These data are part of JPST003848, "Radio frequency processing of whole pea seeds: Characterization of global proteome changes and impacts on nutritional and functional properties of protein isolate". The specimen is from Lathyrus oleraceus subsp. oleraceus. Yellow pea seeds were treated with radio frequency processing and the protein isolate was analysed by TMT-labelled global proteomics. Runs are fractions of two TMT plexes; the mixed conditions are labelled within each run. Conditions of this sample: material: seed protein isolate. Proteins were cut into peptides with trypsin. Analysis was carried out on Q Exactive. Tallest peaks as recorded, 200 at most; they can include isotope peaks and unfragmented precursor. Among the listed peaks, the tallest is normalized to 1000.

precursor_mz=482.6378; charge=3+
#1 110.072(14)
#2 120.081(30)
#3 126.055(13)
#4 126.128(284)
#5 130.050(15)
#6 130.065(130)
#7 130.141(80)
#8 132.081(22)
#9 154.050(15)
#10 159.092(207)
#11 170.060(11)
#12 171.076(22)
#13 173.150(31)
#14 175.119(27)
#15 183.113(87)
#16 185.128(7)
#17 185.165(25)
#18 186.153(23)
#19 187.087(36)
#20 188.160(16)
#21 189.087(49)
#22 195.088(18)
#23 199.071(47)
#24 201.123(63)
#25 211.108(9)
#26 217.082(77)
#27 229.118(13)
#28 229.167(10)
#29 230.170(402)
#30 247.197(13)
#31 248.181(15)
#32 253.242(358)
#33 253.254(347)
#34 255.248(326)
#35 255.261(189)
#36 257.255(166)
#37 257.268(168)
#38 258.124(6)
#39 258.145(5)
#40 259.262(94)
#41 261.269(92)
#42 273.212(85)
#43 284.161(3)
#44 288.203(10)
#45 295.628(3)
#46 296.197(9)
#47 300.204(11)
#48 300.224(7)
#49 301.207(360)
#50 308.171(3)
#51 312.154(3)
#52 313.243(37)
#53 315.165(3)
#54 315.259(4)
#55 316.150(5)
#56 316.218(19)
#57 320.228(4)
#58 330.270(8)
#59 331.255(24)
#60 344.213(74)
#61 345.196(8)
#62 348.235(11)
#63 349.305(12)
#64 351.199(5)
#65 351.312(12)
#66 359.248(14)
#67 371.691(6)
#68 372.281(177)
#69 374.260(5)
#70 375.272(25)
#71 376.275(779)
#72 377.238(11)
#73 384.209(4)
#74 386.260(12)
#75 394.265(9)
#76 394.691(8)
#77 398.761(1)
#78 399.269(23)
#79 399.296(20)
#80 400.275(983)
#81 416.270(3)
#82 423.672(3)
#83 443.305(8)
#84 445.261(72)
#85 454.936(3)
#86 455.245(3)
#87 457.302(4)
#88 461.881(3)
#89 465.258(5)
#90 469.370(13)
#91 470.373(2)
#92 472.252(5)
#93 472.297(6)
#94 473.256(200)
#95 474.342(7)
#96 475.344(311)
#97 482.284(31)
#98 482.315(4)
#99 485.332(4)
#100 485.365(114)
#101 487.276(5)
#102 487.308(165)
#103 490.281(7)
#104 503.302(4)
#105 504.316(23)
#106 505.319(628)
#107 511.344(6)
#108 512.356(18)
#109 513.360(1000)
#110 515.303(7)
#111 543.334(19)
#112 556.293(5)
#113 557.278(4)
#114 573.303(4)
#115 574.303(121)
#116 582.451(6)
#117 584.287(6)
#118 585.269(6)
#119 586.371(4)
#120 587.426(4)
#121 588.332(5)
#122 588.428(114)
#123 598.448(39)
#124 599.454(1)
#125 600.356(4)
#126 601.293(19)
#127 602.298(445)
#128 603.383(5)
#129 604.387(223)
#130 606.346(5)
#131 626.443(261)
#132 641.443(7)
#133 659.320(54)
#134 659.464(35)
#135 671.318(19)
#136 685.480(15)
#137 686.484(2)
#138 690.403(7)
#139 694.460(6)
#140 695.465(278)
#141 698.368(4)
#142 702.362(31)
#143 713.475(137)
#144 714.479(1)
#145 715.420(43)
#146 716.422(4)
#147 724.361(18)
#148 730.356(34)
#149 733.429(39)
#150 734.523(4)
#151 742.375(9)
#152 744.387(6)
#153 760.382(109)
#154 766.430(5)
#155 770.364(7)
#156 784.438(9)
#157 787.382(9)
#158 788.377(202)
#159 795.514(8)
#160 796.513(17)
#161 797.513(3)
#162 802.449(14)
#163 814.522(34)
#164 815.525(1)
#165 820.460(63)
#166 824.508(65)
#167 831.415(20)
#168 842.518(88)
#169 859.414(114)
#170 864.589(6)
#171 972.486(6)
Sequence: (tmt)-AVIISEVEK(tmt)
Chance of being right: 99%
Other contenders: n/a
PTMs: a TMT 6/10/11-plex tag on the N-terminus and a TMT 6/10/11-plex tag on K9
Monoisotopic mass: 1444.8907 Da
Precursor mass error: +0.6 ppm
Cleavages seen: 8 of 8
Source protein: Enoyl reductase (ER) domain-containing protein (KIW84_015518, A0A9D5BR15)
Taxon: Pisum sativum
Precursor neutral mass: 1444.892 Da
Stretches of unproven order: none
Assignments: 126.128 = reporter ion, 130.141 = reporter ion, 183.113 = int. IS-H2O, 189.087 = int. SE-CO, 199.071 = int. SE-H2O, 201.123 = int. IS, 211.108 = int. EV-H2O, 217.082 = int. SE, 229.118 = int. EV, 230.170 = whole tag, 273.212 = a1+, 301.207 = b1+, 316.150 = int. SEV, 359.248 = y1-NH3+, 372.281 = a2+, 376.275 = y1+, 400.275 = b2+, 485.365 = a3+, 487.308 = y2-H2O+, 505.319 = y2+, 513.360 = b3+, 515.303 = y7-NH3++, 586.371 = y3-H2O+, 598.448 = a4+, 599.454 = a4+ iso1, 604.387 = y3+, 626.443 = b4+, 685.480 = a5+, 686.484 = a5+ iso1, 695.465 = b5-H2O+, 713.475 = b5+, 714.479 = b5+ iso1, 715.420 = y4-H2O+, 716.422 = y4-H2O+ iso1, 733.429 = y4+, 802.449 = y5-H2O+, 814.522 = a6+, 815.525 = a6+ iso1, 820.460 = y5+, 824.508 = b6-H2O+, 842.518 = b6+
Likely interfering peptide: (tmt)-NEEWALVK(tmt)/3 at m/z 482.95, with 473.256 = b2+, 475.344 = y2+, 588.428 = y3+, 602.298 = b3+, 659.464 = y4+, 788.377 = b4+, 859.414 = b5+